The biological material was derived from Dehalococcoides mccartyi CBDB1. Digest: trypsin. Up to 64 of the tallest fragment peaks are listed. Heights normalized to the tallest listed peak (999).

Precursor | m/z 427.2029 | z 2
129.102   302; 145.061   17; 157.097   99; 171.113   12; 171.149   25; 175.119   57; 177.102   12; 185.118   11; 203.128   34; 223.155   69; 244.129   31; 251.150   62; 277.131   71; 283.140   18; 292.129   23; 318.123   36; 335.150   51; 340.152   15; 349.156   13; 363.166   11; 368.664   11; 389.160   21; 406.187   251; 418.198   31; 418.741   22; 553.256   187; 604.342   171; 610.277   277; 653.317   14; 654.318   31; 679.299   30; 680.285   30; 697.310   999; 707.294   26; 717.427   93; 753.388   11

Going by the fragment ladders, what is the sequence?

The 2+ precursor ion, m/z 427.2029, has neutral mass 852.391 Da.

We read the y series from the C-terminus, starting from water plus a proton (19.018):
y1 175.119: +156.101 = R
y2 335.150: +160.031 = C(+57.02)
y3 406.187: +71.037 = A
y4 553.256: +147.069 = F
y5 610.277: +57.021 = G
y6 697.310: +87.033 = S
From the last y ion to the intact peptide (MH+): 156.09 = a gap consistent with R, or G + V

b ladder from the N-terminus, baseline proton = 1.007:
b 157.097: +156.090 = a gap consistent with R, or G + V
b 244.129: +87.032 = S

Together the steps give [156.090]SGFAC[+57.0215]R, with each open stretch written as its mass.

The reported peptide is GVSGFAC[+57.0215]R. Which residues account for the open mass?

156.090: GV, 156.090 by calculation
The peptide's calculated mass is 852.391 Da.

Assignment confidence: 99%
Explained peaks: 175.119: y1, 335.150: y2, 406.187: y3, 553.256: y4, 277.131: y4(2+), 610.277: y5, 697.310: y6, 349.156: y6(2+), 157.097: b2, 244.129: b3, 318.123: y2-17, 389.160: y3-17, 680.285: y6-17, 340.152: y6-18(2+), 283.140: b4-18, 129.102: a2, 418.198: precursor-18(2+), 145.061: int. SG, 292.129: int. SGF, 363.166: int. SGFA